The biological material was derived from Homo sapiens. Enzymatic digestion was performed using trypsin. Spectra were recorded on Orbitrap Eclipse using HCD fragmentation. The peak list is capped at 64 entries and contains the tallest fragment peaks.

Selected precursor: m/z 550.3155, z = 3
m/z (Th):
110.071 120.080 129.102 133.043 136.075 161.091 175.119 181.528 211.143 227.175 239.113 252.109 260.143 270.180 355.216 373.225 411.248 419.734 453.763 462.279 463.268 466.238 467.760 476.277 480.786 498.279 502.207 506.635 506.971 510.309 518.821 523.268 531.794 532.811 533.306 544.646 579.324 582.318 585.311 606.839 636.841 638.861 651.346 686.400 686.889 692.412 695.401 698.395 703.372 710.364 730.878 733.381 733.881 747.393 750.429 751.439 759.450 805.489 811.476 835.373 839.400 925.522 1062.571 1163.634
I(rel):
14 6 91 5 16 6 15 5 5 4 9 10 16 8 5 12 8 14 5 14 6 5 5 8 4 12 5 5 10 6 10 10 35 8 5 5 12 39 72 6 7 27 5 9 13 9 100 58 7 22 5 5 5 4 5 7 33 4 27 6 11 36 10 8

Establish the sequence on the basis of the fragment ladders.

At charge 3+, a precursor m/z of 550.3155 gives a neutral mass of 1647.925 Da.

y series, reading in from the C-terminus, initial value water plus a proton (19.018):
y1 175.119: +156.101 = R
y3 411.248: +236.129 = possibly H + V
y4 498.279: +87.031 = S
y5 585.311: +87.032 = S
y6 698.395: +113.084 = L/I
y7 811.476: +113.081 = L/I
y8 925.522: +114.046 = N
y9 1062.571: +137.049 = H
y10 1163.634: +101.063 = T
Last y ion to whole peptide (MH+): 485.30 = a stretch of undetermined residues

b ladder from the N-terminus, baseline proton = 1.007:
b2 260.143: +259.136 = possibly K + M
b3 373.225: +113.082 = L/I

b 373.225 plus y 1163.634 differs from the neutral mass plus two protons by 113.08 = L/I

Sequence with mass gaps: (259.136 Da)LLTHNLLSS(236.129 Da)R. Any L could be I.

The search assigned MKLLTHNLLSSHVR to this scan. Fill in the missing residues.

The gap of 259.136 is MK, calculated 259.135.
The gap of 236.129 is HV, calculated 236.127.
Its calculated mass is 1647.924 Da, and the precursor gives 1647.925.

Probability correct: 99%
Peak assignments: 175.119 [y1+ +R]; 411.248 [y3+ +HV]; 498.279 [y4+ +S]; 585.311 [y5+ +S]; 698.395 [y6+ +L]; 811.476 [y7+ +L]; 925.522 [y8+ +N]; 463.268 [y8++]; 1062.571 [y9+ +H]; 531.794 [y9++]; 1163.634 [y10+ +T]; 582.318 [y10++]; 638.861 [y11++ +L]; 695.401 [y12++ +L]; 759.450 [y13++ +K]; 506.635 [y13+++]; 260.143 [b2+ +MK]; 373.225 [b3+ +L]; 419.734 [b7++]; 476.277 [b8++ +L]; 686.400 [y12-H2O++]; 686.889 [y12-NH3++]; 355.216 [b3-H2O+]; 467.760 [b8-NH3++]; 227.175 [internal LL]; 239.113 [internal TH]; 252.109 [internal HN]; 466.238 [internal LTHN]; 110.071 [H immonium]